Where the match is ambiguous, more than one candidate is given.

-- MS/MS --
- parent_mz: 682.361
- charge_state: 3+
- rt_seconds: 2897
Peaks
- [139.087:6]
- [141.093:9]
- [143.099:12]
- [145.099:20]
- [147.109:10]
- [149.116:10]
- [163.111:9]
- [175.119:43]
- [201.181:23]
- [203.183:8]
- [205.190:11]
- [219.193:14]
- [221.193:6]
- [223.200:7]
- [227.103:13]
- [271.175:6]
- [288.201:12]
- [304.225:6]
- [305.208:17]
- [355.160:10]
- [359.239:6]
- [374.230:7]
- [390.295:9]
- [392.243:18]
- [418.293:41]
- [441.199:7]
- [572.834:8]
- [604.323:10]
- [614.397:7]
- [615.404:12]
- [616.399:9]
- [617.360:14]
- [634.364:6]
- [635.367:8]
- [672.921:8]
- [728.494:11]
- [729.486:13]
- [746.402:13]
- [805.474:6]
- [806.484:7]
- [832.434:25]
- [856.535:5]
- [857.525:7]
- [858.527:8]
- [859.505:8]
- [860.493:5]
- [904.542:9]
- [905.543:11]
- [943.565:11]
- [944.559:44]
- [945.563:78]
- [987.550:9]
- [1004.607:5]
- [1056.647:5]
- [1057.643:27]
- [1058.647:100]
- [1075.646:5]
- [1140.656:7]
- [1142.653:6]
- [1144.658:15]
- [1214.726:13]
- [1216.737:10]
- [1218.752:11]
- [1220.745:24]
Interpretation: [iTRAQ8plex]-SPDLDPEQLESLELR
Confidence: 99%
Mods: an iTRAQ 8-plex tag on the N-terminus; Elemental formula: C81[13C]7H145N22[15N]O32; Share of listed intensity explained: 16%; Bonds covered: 8 of 14; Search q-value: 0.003; Protein match: Laminin subunit gamma-1 (C7M84_012048, A0A3R7NXU5); Residues: 1199-1213; Taxon: Penaeus vannamei; Precursor neutral mass: 2044.061 Da; Order not fixed by the main ion series: P2-D3, L4-D5, P6-E7, Q8-L9, S11-E13
Annotation: 175.119 = y1; 832.434 = b5; 392.243 = b1; 617.360 = y5; 746.402 = y6; 288.201 = y2; 604.323 = b3; 987.550 = y8; 271.175 = y2-NH3

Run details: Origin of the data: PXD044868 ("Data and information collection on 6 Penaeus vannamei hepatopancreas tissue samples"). Origin (species): Penaeus vannamei. Sample conditions: material: hepatopancreas; treatment: white spot syndrome virus infection; time: 12 h post infection. The digest was prepared with trypsin. Acquisition was done on Q Exactive HF.